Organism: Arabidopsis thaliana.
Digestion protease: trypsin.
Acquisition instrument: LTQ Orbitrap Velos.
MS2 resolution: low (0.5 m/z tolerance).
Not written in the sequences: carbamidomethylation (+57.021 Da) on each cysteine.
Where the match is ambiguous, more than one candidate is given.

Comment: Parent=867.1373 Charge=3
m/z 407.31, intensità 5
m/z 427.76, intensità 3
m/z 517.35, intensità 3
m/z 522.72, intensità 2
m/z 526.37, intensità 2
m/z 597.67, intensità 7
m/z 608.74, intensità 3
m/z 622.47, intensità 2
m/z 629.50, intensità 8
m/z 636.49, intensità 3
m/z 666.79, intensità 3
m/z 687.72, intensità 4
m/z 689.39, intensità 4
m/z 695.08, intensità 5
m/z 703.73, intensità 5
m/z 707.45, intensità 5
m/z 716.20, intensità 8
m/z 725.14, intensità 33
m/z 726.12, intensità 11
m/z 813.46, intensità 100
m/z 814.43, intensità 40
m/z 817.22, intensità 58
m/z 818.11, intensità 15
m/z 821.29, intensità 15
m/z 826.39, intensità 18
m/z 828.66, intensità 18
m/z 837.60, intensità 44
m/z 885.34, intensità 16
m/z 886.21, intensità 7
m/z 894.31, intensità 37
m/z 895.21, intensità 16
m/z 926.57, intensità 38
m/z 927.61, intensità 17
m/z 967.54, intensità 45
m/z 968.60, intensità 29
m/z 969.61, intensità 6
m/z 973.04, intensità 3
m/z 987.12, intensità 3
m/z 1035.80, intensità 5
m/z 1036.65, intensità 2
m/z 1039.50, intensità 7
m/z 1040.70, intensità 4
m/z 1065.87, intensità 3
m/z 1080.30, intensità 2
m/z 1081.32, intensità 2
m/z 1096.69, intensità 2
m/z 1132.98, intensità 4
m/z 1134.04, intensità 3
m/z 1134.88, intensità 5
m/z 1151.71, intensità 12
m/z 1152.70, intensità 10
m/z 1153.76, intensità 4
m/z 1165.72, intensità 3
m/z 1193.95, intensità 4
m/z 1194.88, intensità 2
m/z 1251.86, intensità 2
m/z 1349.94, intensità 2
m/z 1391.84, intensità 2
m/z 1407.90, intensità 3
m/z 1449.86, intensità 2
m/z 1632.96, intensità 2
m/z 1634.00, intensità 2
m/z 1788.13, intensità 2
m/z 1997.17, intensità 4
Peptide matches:
* RPSANGTGILPSPTGPGILPSPAQGTR (tentative, 50%)
* RPSANGTGLLPSPTGPGILPSPAQGTR (tentative, 50%)
Measured neutral mass: 2598.390 Da
Ions assigned, taking the likeliest candidate:
mz,ion
407.31,y8++
427.76,b9++
526.37,b5
629.50,y6
695.08,b15-H2O++
725.14,y15++
813.46,y8
814.43,y8 13C
817.22,y17++
826.39,a9
828.66,b18-H2O++
837.60,b18++
885.34,b19-H2O++
894.31,b19++
926.57,y9
927.61,y9 13C
967.54,b10
968.60,b10 13C
1039.50,y10
1040.70,y10 13C
1096.69,y11
1151.71,b12
1152.70,b12 13C
1349.94,b14
1632.96,y17
1634.00,y17 13C